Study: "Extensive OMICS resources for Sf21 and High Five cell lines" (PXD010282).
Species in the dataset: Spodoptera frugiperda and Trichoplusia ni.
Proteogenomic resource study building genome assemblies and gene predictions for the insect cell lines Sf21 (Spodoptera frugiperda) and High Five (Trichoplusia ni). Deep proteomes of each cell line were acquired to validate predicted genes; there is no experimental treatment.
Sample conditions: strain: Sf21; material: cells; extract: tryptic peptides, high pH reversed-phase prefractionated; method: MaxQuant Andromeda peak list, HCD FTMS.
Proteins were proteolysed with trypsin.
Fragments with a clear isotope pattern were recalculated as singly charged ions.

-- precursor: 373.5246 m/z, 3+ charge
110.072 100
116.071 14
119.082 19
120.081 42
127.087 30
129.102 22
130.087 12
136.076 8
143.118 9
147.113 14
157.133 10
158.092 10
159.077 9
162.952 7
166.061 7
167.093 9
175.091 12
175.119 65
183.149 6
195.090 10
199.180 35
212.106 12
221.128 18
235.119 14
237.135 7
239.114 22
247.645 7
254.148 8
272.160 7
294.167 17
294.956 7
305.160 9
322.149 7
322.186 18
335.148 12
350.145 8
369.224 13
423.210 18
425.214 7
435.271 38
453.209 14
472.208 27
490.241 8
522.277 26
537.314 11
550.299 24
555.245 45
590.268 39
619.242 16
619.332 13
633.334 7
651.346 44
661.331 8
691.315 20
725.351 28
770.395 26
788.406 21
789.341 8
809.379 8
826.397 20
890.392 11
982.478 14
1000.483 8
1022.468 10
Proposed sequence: TQTHTDLFR
Certainty: 0.99
Modified residues: none
Mass error: +0.3 ppm
Matched intensity: 36%
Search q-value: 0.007
Observed mass: 1117.552 Da
Peak annotations:
110.072 100 imm H
116.071 14 ?
119.082 19 ?
120.081 42 imm F
127.087 30 ?
129.102 22 ?
130.087 12 ?
136.076 8 ?
143.118 9 ?
147.113 14 ?
157.133 10 ?
158.092 10 y(1)-NH3
159.077 9 ?
162.952 7 ?
166.061 7 ?
167.093 9 ?
175.091 12 ?
175.119 65 y(1)
183.149 6 ?
195.090 10 ?
199.180 35 ?
212.106 12 ?
221.128 18 ?
235.119 14 ?
237.135 7 ?
239.114 22 ?
247.645 7 ?
254.148 8 ?
272.160 7 ?
294.167 17 ?
294.956 7 ?
305.160 9 y(2)-NH3
322.149 7 ?
322.186 18 y(2)
335.148 12 ?
350.145 8 ?
369.224 13 ?
423.210 18 ?
425.214 7 ?
435.271 38 y(3)
453.209 14 ?
472.208 27 ?
490.241 8 ?
522.277 26 ?
537.314 11 ?
550.299 24 y(4)
555.245 45 ?
590.268 39 ?
619.242 16 ?
619.332 13 ?
633.334 7 y(5)-H2O
651.346 44 y(5)
661.331 8 ?
691.315 20 ?
725.351 28 ?
770.395 26 y(6)-H2O
788.406 21 y(6)
789.341 8 ?
809.379 8 ?
826.397 20 ?
890.392 11 ?
982.478 14 ?
1000.483 8 y(8)-NH3
1022.468 10 ?